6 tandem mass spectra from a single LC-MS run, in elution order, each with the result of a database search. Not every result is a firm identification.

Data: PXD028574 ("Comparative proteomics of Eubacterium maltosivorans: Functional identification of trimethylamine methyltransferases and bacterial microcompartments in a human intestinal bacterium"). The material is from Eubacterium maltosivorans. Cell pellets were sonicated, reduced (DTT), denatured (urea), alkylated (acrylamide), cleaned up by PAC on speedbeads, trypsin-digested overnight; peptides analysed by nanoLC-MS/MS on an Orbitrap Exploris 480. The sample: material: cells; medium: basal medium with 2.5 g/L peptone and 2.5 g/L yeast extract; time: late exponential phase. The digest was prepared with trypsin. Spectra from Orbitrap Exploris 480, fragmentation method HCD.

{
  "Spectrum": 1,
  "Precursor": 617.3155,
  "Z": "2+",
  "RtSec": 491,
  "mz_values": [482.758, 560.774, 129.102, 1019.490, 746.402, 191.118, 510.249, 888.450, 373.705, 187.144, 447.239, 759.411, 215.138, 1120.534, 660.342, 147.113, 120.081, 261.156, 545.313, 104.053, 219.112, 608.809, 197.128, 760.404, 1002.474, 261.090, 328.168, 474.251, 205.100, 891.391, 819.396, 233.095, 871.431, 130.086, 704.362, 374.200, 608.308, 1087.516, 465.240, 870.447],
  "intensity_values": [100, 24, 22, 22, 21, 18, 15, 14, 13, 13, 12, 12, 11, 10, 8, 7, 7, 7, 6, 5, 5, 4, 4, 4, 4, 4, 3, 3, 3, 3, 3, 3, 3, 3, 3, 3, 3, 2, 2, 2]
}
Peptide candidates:
#1 ITMEVDRQNK: 0.99
Modified residues: none
Monoisotopic mass: 1232.6183 Da
Mass error: -1.5 ppm
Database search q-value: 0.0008
Measured neutral mass: 1232.616 Da
Ions assigned:
147.113	y1
261.156	y2
545.313	y4
660.342	y5
759.411	y6
888.450	y7
1019.490	y8
510.249	y8^2+
1120.534	y9
560.774	y9^2+
215.138	b2
1087.516	b9
129.102	y1-18
130.086	y1-17
870.447	y7-18
871.431	y7-17
197.128	b2-18
328.168	b3-18
187.144	a2
608.308	parent-18^2+
205.100	internal TM-28
233.095	internal TM
261.090	internal ME
104.053	immonium M

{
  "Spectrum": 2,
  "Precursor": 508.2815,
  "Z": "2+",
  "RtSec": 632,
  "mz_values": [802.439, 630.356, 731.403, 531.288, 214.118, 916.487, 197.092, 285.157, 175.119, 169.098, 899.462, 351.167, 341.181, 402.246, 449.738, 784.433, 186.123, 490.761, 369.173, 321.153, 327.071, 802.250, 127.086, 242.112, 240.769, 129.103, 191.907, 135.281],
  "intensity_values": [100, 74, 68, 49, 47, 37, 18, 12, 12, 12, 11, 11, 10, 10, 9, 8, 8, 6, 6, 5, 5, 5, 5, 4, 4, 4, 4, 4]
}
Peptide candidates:
#1 VNATVENIR: 0.99
Modified residues: none
Monoisotopic mass: 1014.5458 Da
Mass error: +2.6 ppm
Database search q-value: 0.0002
Measured neutral mass: 1014.548 Da
Ions assigned:
175.119	y1
402.246	y3
531.288	y4
630.356	y5
731.403	y6
802.439	y7
916.487	y8
214.118	b2
285.157	b3
784.433	y7-18
899.462	y8-17
449.738	y8-18^2+
197.092	b2-17
369.173	b4-17
186.123	a2

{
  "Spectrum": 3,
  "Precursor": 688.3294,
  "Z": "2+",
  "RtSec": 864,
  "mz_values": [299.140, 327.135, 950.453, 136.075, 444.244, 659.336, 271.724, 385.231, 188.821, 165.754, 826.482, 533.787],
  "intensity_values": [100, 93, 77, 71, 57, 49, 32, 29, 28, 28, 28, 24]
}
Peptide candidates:
#1 YYVYQGSAPAEK: 0.90
Modified residues: none
Monoisotopic mass: 1374.6456 Da
Mass error: -1.0 ppm
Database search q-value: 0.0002
Measured neutral mass: 1374.644 Da
Ions assigned:
444.244	y4
659.336	y7
950.453	y9
327.135	b2
299.140	a2
136.075	immonium Y

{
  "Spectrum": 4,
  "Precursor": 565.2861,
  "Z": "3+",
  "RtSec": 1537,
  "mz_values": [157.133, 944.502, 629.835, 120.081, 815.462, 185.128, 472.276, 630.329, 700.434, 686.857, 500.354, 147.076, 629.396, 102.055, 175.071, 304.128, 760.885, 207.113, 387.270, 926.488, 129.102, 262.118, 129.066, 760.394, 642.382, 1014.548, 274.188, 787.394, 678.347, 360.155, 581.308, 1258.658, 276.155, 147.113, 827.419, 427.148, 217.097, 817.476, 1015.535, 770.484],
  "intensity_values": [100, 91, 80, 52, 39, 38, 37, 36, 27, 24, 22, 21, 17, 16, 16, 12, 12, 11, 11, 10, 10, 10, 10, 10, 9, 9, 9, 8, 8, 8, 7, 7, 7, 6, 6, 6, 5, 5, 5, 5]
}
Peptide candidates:
#1 SSFNPFDEKGIPVEK: 0.99
Modified residues: none
Monoisotopic mass: 1692.8359 Da
Mass error: +0.3 ppm
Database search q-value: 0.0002
Measured neutral mass: 1692.836 Da
Ions assigned:
147.113	y1
276.155	y2
472.276	y4
642.382	y6
770.484	y7
1014.548	y9
581.308	y10^2+
1258.658	y11
629.835	y11^2+
686.857	y12^2+
760.394	y13^2+
175.071	b2
129.102	y1-18
678.347	y12-17^2+
304.128	b3-18
147.076	a2
360.155	internal PFD
102.055	immonium E
120.081	immonium F

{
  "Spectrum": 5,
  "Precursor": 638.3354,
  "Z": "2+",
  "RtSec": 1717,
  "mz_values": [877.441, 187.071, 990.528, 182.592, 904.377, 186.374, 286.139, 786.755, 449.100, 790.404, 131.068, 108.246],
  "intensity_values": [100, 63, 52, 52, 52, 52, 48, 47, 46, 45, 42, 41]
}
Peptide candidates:
#1 DAVISAVDACALK: 0.90
Modified residues: none
Monoisotopic mass: 1274.6540 Da
Mass error: +1.7 ppm
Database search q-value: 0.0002
Measured neutral mass: 1274.656 Da
Ions assigned:
790.404	y8
877.441	y9
990.528	y10
187.071	b2
286.139	b3

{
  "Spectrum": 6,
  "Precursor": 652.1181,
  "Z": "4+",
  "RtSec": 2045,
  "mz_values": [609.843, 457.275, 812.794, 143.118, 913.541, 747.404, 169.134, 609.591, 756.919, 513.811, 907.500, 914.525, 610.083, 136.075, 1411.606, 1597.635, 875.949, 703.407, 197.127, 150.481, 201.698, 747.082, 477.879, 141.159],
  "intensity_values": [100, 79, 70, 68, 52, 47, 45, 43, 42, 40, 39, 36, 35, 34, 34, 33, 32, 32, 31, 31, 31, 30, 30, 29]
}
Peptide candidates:
#1 GLPVEGLKAEVIEEDIPIKESALR: 0.60
Measured neutral mass: 2604.443 Da
Ions assigned:
703.407	y6
913.541	y8
457.275	y8^2+
513.811	y9^2+
756.919	y13^2+
747.082	y20^3+
609.591	y22^4+
143.118	a2
609.843	y22^4+ isotope